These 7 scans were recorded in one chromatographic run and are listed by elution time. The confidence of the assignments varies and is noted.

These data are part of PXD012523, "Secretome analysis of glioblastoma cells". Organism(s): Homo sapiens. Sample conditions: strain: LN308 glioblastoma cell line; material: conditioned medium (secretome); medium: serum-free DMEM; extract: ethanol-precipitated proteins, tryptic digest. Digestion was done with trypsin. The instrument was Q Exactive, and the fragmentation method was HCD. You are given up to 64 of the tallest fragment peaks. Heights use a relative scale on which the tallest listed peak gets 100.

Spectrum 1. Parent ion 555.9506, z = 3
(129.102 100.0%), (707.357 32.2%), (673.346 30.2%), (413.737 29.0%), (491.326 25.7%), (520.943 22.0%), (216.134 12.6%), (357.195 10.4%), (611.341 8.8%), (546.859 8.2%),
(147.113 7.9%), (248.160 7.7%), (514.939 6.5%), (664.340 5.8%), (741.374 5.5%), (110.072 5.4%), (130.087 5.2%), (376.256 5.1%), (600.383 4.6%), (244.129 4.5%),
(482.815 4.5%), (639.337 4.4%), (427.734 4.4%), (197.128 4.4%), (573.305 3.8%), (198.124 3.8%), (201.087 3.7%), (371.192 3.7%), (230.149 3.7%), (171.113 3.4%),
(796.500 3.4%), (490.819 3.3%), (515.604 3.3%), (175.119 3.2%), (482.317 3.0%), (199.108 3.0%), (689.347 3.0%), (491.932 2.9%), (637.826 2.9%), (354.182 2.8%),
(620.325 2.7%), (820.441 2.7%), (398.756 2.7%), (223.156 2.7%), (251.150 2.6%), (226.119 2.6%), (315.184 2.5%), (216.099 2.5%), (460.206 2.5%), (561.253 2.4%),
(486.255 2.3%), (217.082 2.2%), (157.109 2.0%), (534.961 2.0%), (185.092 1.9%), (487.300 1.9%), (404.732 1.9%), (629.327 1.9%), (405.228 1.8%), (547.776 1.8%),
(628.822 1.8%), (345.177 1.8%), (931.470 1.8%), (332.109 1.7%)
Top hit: SKAELM[Carbamidomethyl]EISEDKTK
Conf.: tentative, 50%
Alternatives: SKAE[Carbamidomethyl]LMEISEDKTK [doubtful, 15%]; other [doubtful, 35%]
Ions assigned (best match): [(147.113, "y1"), (248.160, "y2"), (376.256, "y3"), (620.325, "y5"), (707.357, "y6"), (354.182, "y6(2+)"), (820.441, "y7"), (216.134, "b2"), (129.102, "y1-18"), (130.087, "y1-17"), (230.149, "y2-18"), (689.347, "y6-18"), (345.177, "y6-18(2+)"), (931.470, "y8-18"), (198.124, "b2-18"), (199.108, "b2-17"), (332.109, "internal SED"), (460.206, "internal SEDK")]

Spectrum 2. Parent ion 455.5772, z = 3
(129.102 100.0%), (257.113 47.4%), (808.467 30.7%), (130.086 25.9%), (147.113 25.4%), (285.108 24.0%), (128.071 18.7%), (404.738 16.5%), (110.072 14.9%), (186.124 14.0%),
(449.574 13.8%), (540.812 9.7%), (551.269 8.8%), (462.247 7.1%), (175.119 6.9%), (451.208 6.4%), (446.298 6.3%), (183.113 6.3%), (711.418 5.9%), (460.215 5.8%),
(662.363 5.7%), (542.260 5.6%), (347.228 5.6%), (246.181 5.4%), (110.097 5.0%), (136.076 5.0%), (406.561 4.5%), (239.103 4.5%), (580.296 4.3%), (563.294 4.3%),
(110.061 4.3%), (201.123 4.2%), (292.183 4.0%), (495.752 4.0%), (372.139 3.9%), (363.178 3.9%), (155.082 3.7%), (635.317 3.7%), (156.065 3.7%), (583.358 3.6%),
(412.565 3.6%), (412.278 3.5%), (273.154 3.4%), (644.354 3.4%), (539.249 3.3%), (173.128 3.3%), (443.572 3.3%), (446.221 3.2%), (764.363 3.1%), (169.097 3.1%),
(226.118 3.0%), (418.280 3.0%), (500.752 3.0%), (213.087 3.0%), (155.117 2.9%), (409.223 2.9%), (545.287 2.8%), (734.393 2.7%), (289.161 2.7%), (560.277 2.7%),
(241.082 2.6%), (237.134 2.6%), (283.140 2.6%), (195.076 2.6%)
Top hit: [Delta:H(2)C(2)]-EESGKPGAHVTVK
Conf.: fairly confident, 90%
Ions assigned: [(147.113, "y1"), (246.181, "y2"), (347.228, "y3"), (446.298, "y4"), (583.358, "y5"), (292.183, "y5(2+)"), (711.418, "y7"), (808.467, "y8"), (404.738, "y8(2+)"), (540.812, "y11(2+)"), (156.065, "b1"), (285.108, "b2"), (372.139, "b3"), (460.215, "b9(2+)"), (560.277, "b11(2+)"), (129.102, "y1-18"), (130.086, "y1-17"), (539.249, "b5-18"), (764.363, "b8-18"), (451.208, "b9-18(2+)"), (500.752, "b10-18(2+)"), (551.269, "b11-18(2+)"), (128.071, "a1"), (257.113, "a2"), (449.574, "precursor-18(3+)"), (155.082, "internal PG"), (173.128, "internal VT-28"), (183.113, "internal VT-18"), (186.124, "internal GK"), (201.123, "internal VT"), (226.118, "internal PGA"), (237.134, "internal HV"), (273.154, "internal SGK"), (363.178, "internal PGAH"), (409.223, "internal AHVT"), (462.247, "internal PGAHV"), (563.294, "internal PGAHVT"), (110.072, "immonium H")]

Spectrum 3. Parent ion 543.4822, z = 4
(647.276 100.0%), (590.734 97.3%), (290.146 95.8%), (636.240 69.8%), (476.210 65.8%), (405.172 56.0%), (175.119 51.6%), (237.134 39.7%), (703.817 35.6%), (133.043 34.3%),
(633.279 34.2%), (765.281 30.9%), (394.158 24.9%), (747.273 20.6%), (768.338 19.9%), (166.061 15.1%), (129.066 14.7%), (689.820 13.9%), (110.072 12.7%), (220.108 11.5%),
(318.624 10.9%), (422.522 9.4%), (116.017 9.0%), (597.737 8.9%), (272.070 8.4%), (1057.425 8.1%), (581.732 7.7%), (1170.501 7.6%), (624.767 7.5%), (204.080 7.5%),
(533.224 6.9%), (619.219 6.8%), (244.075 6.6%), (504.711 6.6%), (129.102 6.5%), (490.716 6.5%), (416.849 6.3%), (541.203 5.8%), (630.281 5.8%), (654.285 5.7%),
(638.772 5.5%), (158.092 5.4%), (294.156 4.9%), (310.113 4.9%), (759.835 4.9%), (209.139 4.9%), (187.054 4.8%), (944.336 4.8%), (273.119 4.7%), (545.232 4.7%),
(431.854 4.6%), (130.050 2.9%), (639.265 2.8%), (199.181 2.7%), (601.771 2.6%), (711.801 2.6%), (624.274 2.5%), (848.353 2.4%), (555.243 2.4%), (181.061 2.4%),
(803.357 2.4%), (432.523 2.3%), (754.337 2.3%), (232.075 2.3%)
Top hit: VHKEC[Carbamidomethyl]C[Carbamidomethyl]H[Carbamidomethyl]GDLLEC[Carbamidomethyl]ADDR
Conf.: tentative, 45%
Alternatives: VHK[Carbamidomethyl]EC[Carbamidomethyl]C[Carbamidomethyl]HGDLLEC[Carbamidomethyl]ADDR [doubtful, 10%]; [Carbamidomethyl]-VHKEC[Carbamidomethyl]C[Carbamidomethyl]HGDLLEC[Carbamidomethyl]ADDR [doubtful, 10%]; other [doubtful, 35%]
Ions assigned (best match): [(175.119, "y1"), (290.146, "y2"), (405.172, "y3"), (476.210, "y4"), (636.240, "y5"), (318.624, "y5(2+)"), (765.281, "y6"), (237.134, "b2"), (504.711, "b7(2+)"), (533.224, "b8(2+)"), (590.734, "b9(2+)"), (394.158, "b9(3+)"), (647.276, "b10(2+)"), (431.854, "b10(3+)"), (703.817, "b11(2+)"), (768.338, "b12(2+)"), (848.353, "b13(2+)"), (158.092, "y1-17"), (273.119, "y2-17"), (619.219, "y5-17"), (310.113, "y5-17(2+)"), (747.273, "y6-18"), (545.232, "y9-17(2+)"), (581.732, "b9-18(2+)"), (209.139, "a2"), (204.080, "internal C[Carbamidomethyl]A-28"), (232.075, "internal C[Carbamidomethyl]A"), (110.072, "immonium H"), (133.043, "immonium C(cam)")]

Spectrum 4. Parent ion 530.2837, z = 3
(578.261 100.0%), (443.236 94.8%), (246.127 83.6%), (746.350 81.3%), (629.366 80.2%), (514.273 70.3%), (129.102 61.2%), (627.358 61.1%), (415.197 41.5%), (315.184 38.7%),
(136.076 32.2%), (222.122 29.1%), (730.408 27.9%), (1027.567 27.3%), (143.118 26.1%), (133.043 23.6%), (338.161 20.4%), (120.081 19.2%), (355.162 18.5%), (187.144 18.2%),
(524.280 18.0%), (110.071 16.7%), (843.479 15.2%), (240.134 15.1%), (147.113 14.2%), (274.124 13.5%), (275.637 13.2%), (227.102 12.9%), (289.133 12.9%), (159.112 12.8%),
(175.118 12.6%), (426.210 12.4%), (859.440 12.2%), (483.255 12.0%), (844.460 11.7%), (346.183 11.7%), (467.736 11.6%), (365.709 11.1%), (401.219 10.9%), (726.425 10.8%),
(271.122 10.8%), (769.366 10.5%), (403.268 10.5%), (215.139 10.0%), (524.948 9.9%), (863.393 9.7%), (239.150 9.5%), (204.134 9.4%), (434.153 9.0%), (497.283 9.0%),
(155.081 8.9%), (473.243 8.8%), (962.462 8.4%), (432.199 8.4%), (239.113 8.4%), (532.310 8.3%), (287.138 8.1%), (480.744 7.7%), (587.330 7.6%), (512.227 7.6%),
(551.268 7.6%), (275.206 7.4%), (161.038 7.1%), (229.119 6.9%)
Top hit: [Delta:H(2)C(2)]-PYQYPALTPEQKK
Conf.: fairly confident, 90%
Ions assigned: [(147.113, "y1"), (275.206, "y2"), (403.268, "y3"), (532.310, "y4"), (629.366, "y5"), (315.184, "y5(2+)"), (730.408, "y6"), (365.709, "y6(2+)"), (287.138, "b2"), (415.197, "b3"), (578.261, "b4"), (746.350, "b6"), (859.440, "b7"), (129.102, "y1-18"), (524.280, "precursor-18(3+)"), (355.162, "internal PEQ"), (483.255, "internal PEQK"), (136.076, "immonium Y")]

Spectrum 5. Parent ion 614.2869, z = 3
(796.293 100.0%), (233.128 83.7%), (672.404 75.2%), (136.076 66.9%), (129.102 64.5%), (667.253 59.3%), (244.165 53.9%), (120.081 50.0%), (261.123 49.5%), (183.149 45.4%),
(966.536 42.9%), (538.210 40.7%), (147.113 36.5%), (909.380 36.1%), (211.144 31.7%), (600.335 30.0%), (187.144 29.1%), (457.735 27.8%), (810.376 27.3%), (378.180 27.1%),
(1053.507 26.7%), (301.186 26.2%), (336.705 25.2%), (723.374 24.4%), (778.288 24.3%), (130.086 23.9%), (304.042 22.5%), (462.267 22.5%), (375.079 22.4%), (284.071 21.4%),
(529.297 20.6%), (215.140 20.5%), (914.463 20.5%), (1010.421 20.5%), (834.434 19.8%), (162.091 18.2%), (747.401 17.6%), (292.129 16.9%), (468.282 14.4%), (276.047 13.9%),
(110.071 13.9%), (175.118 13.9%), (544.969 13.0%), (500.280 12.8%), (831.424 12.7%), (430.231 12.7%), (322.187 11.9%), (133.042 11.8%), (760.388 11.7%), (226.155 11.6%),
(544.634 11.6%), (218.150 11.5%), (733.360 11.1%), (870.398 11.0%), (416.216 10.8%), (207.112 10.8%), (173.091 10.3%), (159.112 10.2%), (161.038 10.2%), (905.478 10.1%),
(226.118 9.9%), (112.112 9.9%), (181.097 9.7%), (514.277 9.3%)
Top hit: [Delta:H(2)C(2)]-LAKEYEATLEEC[Carbamidomethyl]C[Carbamidomethyl]AK
Conf.: fairly confident, 85%
Alternatives: other [doubtful, 15%]
Ions assigned: [(147.113, "y1"), (218.150, "y2"), (378.180, "y3"), (538.210, "y4"), (667.253, "y5"), (796.293, "y6"), (909.380, "y7"), (1010.421, "y8"), (211.144, "b2"), (468.282, "b4"), (760.388, "b6"), (831.424, "b7"), (416.216, "b7(2+)"), (129.102, "y1-18"), (130.086, "y1-17"), (778.288, "y6-18"), (914.463, "b8-18"), (457.735, "b8-18(2+)"), (514.277, "b9-18(2+)"), (112.112, "a1"), (183.149, "a2"), (133.042, "immonium C(cam)"), (136.076, "immonium Y")]

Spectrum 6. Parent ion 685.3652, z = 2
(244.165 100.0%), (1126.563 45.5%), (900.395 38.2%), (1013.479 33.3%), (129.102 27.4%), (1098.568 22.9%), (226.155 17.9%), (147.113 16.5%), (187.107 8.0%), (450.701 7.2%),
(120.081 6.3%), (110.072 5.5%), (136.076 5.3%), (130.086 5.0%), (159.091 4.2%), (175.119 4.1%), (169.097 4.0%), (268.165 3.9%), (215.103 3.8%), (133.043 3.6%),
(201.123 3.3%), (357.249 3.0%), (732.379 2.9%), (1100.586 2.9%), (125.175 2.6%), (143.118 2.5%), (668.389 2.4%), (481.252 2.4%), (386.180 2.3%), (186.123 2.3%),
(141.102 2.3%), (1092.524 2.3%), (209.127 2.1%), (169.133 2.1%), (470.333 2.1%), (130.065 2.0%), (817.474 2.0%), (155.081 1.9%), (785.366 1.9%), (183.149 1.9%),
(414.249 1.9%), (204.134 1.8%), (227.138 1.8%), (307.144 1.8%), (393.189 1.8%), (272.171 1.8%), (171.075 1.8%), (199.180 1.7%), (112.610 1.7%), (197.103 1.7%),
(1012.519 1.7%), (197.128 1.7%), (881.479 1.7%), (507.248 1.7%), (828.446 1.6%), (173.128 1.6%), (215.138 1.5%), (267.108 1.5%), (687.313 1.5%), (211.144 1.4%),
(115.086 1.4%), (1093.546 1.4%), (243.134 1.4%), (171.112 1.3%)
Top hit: GRD[Carbamidomethyl]WNVDLIPK
Conf.: doubtful, 35%
Alternatives: [Carbamidomethyl]-GRDWNVDLIPK [doubtful, 30%]; other [doubtful, 35%]
Ions assigned (best match): [(147.113, "y1"), (244.165, "y2"), (357.249, "y3"), (470.333, "y4"), (386.180, "b3"), (785.366, "b6"), (393.189, "b6(2+)"), (900.395, "b7"), (450.701, "b7(2+)"), (1013.479, "b8"), (507.248, "b8(2+)"), (1126.563, "b9"), (129.102, "y1-18"), (130.086, "y1-17"), (226.155, "y2-18"), (227.138, "y2-17"), (197.103, "b2-17"), (1098.568, "a9"), (183.149, "internal IP-28"), (187.107, "internal VD-28"), (211.144, "internal IP"), (215.103, "internal VD"), (159.091, "immonium W")]

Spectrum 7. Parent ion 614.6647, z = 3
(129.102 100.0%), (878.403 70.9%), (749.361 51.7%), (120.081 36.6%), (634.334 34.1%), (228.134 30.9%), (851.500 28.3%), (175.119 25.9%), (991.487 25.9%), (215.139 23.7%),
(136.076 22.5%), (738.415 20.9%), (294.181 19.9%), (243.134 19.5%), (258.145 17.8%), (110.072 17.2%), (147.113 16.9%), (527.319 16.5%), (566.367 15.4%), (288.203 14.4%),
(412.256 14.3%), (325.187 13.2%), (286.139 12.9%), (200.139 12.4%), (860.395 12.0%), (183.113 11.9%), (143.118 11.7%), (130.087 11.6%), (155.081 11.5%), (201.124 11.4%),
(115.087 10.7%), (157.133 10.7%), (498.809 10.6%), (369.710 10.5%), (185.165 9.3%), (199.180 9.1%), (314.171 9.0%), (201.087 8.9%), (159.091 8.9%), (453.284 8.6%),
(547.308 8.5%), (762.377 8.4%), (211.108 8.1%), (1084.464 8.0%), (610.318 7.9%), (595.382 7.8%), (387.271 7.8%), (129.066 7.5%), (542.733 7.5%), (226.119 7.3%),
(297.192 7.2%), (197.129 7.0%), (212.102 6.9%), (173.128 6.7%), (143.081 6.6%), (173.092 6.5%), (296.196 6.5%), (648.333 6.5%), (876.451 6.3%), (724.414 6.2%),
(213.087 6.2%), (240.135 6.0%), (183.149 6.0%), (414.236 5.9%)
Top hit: [Carbamidomethyl]-VEKIPGGIIEDSC[Carbamidomethyl]VLR
Conf.: leaning, 70%
Alternatives: other [doubtful, 30%]
Ions assigned: [(175.119, "y1"), (288.203, "y2"), (387.271, "y3"), (634.334, "y5"), (749.361, "y6"), (878.403, "y7"), (991.487, "y8"), (286.139, "b2"), (414.236, "b3"), (527.319, "b4"), (738.415, "b7"), (369.710, "b7(2+)"), (851.500, "b8"), (860.395, "y7-18"), (129.102, "a1"), (258.145, "a2"), (155.081, "internal PG"), (212.102, "internal PGG"), (215.139, "internal IE-28"), (228.134, "internal GGI"), (243.134, "internal IE"), (325.187, "internal IPGG")]